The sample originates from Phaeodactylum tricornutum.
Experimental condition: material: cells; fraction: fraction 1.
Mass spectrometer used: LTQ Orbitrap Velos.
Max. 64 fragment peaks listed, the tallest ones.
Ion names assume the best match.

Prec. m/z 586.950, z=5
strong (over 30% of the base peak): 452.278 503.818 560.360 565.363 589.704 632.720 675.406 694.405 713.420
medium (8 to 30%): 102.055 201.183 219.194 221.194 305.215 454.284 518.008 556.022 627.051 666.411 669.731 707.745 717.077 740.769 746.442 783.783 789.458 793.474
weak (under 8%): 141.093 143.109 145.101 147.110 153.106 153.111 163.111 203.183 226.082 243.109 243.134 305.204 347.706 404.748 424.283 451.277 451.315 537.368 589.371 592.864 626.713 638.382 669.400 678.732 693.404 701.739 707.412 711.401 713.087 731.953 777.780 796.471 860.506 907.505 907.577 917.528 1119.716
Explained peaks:
imm E 102.055
internal-NQ 243.109
internal-LE 243.134
cleaved tag 305.215
y4²⁺ 404.748
a1 424.283
y1 451.315
b1 452.278
y5²⁺ 454.284
y6²⁺ 503.818
y8³⁺ 518.008
a2 537.368
y9³⁺ 556.022
y7²⁺ 560.360
b2 565.363
y10³⁺ 589.704
y11³⁺ 632.720
a3 666.411
y12³⁺ 675.406
b3 694.405
y13³⁺ 713.420
y14³⁺ 746.442
y15³⁺ 789.458
b4 793.474
y7 1119.716
Assignment: (itraq8)-FLEVNQETNK(itraq8)LVVSNRK(itraq8), probability 99%
Cleavages seen: 14 of 16; Precursor neutral mass: 2929.714 Da; Residues the ladder does not order: S14-R16